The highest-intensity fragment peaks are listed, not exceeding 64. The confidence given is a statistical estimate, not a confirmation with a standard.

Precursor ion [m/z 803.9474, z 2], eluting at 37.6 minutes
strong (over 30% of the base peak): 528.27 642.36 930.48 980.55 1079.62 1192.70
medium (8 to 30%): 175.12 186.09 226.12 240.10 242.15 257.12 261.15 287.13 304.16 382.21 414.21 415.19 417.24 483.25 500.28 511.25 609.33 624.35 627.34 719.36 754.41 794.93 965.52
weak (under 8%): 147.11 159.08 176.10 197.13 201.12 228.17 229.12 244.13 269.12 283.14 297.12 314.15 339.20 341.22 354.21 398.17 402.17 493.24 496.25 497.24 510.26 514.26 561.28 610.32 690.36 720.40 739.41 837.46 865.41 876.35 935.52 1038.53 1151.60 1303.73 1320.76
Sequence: TGQQLVE[-18.0106]VKPQGVNK
Certainty: medium, 80%
Not ruled out: something unlisted - very low, 20%
Annotation: y6 = 642.36, y9 = 980.55, y10 = 1079.62, b5 = 528.27, y11 = 1192.70, b4 = 415.19, b3 = 287.13, y2 = 261.15, y4 = 417.24, internal PQ = 226.12, internal PQGV = 382.21, b5-NH3 = 511.25, b6 = 627.34, a5 = 500.28, internal GQ = 186.09, internal QQ = 257.12, b6-H2O = 609.33, internal QL = 242.15, y1 = 147.11, internal PQGVN = 496.25, internal PQG = 283.14, internal GQQ = 314.15, internal KPQ = 354.21, b4-NH3 = 398.17, internal E[-18.0106]VK = 339.20, y2-NH3 = 244.13, b2 = 159.08, b6-NH3 = 610.32, b3-H2O = 269.12, y12 = 1320.76, internal VK = 228.17, y12-NH3 = 1303.73, b5-H2O = 510.26

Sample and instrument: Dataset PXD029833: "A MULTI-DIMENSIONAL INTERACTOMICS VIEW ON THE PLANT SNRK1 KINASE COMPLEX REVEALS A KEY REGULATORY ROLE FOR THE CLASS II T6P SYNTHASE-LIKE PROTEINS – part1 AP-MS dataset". This one is from Arabidopsis thaliana. The enzyme used for digestion was trypsin.